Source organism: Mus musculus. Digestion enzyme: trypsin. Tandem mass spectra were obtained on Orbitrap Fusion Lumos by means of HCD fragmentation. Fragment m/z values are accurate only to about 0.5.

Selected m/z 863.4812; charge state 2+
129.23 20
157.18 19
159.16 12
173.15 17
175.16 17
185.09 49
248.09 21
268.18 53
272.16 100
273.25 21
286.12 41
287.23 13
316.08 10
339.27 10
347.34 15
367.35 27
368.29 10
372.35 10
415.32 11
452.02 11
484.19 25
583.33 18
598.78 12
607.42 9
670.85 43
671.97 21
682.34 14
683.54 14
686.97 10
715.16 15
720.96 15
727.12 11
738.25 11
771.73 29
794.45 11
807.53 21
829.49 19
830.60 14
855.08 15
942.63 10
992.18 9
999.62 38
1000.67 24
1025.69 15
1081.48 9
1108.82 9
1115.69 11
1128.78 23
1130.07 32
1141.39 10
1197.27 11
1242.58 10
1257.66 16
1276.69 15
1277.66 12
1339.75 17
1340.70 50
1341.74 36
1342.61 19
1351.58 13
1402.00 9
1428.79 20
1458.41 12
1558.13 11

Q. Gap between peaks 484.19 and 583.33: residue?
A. The interval measures 99.14 and matches valine (V), residue mass 99.07.

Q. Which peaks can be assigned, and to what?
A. 248.09 = y2 | 347.34 = y3 | 484.19 = y4 | 583.33 = y5 | 682.34 = y6 | 829.49 = y7 | 942.63 = y8 | 999.62 = y9 | 1128.78 = y10 | 1257.66 = y11 | 1428.79 = y13 | 715.16 = y13^2+ | 185.09 = b2 | 1242.58 = b12 | 157.18 = a2 | 1000.67 = y9 isotope

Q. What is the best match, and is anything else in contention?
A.
1. IALGNEEGLFVVHVTK (prob. 0.99)

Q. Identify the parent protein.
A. Serine/threonine-protein kinase MRCK alpha (Cdc42bpa, Q3UU96), residues 1228 to 1243.

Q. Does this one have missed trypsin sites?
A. None were missed.

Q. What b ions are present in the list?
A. b2 and b12.

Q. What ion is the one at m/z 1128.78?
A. At m/z 1128.78: y10, corresponding to the last 10 residues (EGLFVVHVTK), charge 1+.